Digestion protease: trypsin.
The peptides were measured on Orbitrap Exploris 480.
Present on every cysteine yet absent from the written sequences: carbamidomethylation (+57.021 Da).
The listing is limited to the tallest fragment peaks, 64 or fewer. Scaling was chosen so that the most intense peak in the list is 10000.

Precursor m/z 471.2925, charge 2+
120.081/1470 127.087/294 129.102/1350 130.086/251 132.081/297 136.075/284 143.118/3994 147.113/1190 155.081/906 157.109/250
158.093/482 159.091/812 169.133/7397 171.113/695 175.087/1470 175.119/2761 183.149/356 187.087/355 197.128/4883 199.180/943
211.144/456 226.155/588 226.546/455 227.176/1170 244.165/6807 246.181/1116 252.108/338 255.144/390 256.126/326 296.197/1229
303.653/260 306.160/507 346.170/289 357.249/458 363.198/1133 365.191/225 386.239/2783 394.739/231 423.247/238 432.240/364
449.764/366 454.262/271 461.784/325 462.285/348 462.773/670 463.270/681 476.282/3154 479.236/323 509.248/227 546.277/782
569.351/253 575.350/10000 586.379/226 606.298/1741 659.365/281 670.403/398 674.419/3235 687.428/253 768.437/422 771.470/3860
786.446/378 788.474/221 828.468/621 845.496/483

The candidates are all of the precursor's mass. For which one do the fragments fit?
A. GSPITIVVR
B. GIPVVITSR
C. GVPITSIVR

B, which is GIPVVITSR.

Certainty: 0.99
Peaks accounted for:
  143.118 a2
  157.109 y1-H2O
  158.093 y1-NH3
  169.133 PV-CO internal
  171.113 b2
  175.119 y1
  183.149 IP-CO internal
  197.128 PV internal
  211.144 IP internal
  296.197 PVV internal
  346.170 y3-NH3
  363.198 y3
  386.239 y7^2+
  462.285 p-H2O^2+
  476.282 y4
  575.350 y5
  674.419 y6
  771.470 y7
Looks chimeric with: INHNLSALNAWR (3+), giving b3 365.191, b4 479.236, y4 546.277, y5 659.365